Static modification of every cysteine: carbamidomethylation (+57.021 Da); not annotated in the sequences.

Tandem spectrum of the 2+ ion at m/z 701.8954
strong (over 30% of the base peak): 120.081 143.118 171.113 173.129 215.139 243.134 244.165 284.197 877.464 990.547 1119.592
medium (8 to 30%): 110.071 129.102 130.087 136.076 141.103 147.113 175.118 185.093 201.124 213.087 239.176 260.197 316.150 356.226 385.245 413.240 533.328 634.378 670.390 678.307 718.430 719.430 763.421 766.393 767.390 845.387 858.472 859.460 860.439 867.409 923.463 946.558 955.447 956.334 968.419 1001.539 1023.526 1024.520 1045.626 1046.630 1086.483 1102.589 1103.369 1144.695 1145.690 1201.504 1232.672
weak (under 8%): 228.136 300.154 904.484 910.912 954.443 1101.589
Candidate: GILEINETSSVLK - 0.99
Mods: none; Precursor neutral mass: 1401.776 Da; Residues the ladder does not order: G1-I2, S9-V11
Fragment ions: 129.10 [y1-H2O] | 130.09 [y1-NH3] | 143.12 [a2] | 147.11 [y1] | 171.11 [b2] | 215.14 [int LE-CO] | 228.14 [int IN] | 243.13 [int LE] | 260.20 [y2] | 284.20 [b3] | 385.25 [a4] | 413.24 [b4] | 533.33 [y5] | 634.38 [y6] | 763.42 [y7] | 859.46 [y8-H2O] | 860.44 [y8-NH3] | 877.46 [y8] | 990.55 [y9] | 1101.59 [y10-H2O] | 1102.59 [y10-H2O M+1] | 1119.59 [y10] | 1232.67 [y11]

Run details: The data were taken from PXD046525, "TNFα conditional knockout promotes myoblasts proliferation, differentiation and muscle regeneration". organism=Mus musculus. The sample: material: primary myoblasts; genotype: floxed control (Tnf flox); time: 2 days differentiation; extract: nuclear protein fraction. Proteolysis: trypsin. How were the spectra acquired? On Orbitrap Exploris 480, using HCD.